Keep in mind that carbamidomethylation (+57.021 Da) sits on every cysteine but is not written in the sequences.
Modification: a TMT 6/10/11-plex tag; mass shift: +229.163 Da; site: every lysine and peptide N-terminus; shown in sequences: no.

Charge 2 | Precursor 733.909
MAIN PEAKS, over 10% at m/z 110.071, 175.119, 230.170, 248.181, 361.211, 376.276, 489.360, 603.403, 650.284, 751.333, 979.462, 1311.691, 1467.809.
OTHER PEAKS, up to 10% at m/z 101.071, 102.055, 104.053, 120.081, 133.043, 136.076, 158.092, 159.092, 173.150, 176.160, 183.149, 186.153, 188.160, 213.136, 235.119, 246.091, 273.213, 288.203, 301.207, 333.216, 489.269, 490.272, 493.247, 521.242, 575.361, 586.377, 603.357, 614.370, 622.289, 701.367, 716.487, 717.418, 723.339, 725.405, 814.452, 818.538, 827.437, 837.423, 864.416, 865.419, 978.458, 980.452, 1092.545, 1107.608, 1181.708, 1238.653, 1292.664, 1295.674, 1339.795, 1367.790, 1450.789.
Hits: {"MCETLNLK": "99%"}
Theoretical neutral mass: 1465.8039 Da
Matched intensity: 46%
Bonds covered: 7 of 7
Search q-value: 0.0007
Source protein: Signal transducer and activator of transcription 6 (STAT6, P42226)
Protein positions: 451-458
Observed mass: 1465.803 Da
Residues the ladder does not order: none
Peak assignments:
376.28	y1 +K
489.36	y2 +L
603.40	y3 +N
716.49	y4 +L
361.21	b1 +M
521.24	b2 +C
650.28	b3 +E
751.33	b4 +T
864.42	b5 +L
978.46	b6 +N
586.38	y3-NH3
333.22	a1
493.25	a2
622.29	a3
723.34	a4
102.06	imm(E)
104.05	imm(M)
133.04	imm(C(cam))
230.17	cleaved tag

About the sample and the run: The sample was obtained from Homo sapiens. Sample details: material: esophageal biopsy; multiplexed: Barrett's esophagus, paired adjacent normal and non-Barrett's control biopsies. Proteins were digested with trypsin. Spectra from Q Exactive HF-X. The software merged each recognised isotope cluster into one peak at charge 1.